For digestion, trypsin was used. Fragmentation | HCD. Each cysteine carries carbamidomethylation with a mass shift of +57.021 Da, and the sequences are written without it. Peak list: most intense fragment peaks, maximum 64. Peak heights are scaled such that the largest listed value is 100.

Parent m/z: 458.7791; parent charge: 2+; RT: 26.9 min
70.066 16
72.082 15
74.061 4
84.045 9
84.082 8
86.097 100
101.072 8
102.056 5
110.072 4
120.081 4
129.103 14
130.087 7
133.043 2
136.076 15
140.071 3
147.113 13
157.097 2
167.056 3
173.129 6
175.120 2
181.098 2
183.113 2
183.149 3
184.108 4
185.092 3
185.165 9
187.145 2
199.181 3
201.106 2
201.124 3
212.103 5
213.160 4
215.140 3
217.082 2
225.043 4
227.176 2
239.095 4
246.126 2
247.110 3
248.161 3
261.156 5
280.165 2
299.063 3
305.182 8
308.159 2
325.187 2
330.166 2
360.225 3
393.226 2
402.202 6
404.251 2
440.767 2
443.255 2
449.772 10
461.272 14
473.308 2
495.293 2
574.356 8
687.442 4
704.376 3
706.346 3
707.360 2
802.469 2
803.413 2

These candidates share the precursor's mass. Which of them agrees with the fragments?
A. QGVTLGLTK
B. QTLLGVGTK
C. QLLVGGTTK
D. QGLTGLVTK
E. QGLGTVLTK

B, namely QTLLGVGTK.

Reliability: 99%
Fragment assignments:
ion	m/z
imm(L/I)	86.10
imm(V)	72.08
y5	461.27
y1-H2O	129.10
y1	147.11
parent-H2O^2	449.77
imm(Q-NH3)	84.05
a1	101.07
y3	305.18
imm(K-NH3)	84.08
y6	574.36
y1-NH3	130.09
b2-H2O	212.10
y7	687.44
imm(T)	74.06
internal TL	215.14
y2	248.16
internal LL-CO	199.18
internal GV	157.10
b5-H2O	495.29
internal LL	227.18
b3-H2O	325.19
internal TL-CO	187.15
y4	404.25